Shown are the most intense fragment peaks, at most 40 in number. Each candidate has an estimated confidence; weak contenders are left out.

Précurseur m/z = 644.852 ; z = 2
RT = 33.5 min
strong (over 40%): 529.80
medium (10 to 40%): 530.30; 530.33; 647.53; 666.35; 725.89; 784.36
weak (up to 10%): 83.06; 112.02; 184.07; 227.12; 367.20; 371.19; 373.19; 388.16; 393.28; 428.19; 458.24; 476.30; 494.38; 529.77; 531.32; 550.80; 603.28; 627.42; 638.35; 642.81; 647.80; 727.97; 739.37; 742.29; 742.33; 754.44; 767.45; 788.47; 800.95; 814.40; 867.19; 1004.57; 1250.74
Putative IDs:
- TEPPVVPPAEPR - 0.60
- none of these - 0.40
Observed mass: 1287.689 Da
Labelled peaks:
* 529.80 = y10++
* 666.35 = y6

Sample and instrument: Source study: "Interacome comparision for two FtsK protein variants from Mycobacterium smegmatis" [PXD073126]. Species: Mycolicibacterium smegmatis MKD8. The study asks which proteins interact with mycobacterial FtsK through its unusual N-terminal extension. Full-length FtsK and an N-terminally truncated FtsK (sFtsK), each C-terminally fused to HaloTag and expressed in Mycobacterium smegmatis, were pulled down with HaloTag beads. Their interactomes were compared by LC-MS/MS in four biological replicates each. The protease used was trypsin. Instrument = Synapt XS.